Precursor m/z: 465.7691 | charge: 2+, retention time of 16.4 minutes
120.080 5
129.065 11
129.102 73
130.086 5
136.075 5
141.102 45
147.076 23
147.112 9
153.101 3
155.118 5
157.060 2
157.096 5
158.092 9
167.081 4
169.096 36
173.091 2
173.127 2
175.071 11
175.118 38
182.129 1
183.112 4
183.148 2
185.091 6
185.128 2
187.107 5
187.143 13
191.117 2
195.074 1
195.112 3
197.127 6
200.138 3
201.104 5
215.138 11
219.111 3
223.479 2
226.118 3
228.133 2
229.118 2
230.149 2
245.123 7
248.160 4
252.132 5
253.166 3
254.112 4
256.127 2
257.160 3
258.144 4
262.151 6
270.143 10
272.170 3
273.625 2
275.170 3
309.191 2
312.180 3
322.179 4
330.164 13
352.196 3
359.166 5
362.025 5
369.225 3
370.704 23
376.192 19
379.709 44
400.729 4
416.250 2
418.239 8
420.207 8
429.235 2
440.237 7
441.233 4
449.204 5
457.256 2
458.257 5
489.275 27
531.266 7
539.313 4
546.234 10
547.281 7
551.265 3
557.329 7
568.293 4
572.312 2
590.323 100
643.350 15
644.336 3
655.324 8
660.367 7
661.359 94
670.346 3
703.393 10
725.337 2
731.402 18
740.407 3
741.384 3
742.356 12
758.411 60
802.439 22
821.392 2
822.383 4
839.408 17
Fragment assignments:
  175.118 y1
  802.439 y8
  731.402 y7
  158.092 y1-17
  418.239 y4
  245.123 y2-17
  547.281 y5
  660.367 y6
  262.151 y2
  183.112 b2-17
  200.138 b2
  253.166 b3-18
  457.256 precursor-17^2+
  182.129 b2-18
Candidate: KAALEGVSR
Assignment confidence: fairly high, 90%
Modified residues: none
Chemical formula: C39H71N13O13
Monoisotopic mass: 929.5294 Da
Precursor error: -6.2 ppm
Matched intensity: 13%
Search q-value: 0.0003
Source protein: E3 ubiquitin-protein ligase TRIM32 (Trim32, Q8CH72)
Protein's organism: Mus musculus
Neutral mass: 929.524 Da
Residues whose order the peaks leave open: G6-V7

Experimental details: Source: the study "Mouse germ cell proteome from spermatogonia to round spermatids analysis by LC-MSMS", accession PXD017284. Organism(s): Mus musculus. Sample conditions: material: male germ cells; fraction: fraction 2. Peptides were generated by digestion with trypsin. The peptide ions were fragmented by HCD; the mass spectrometer was Q Exactive HF.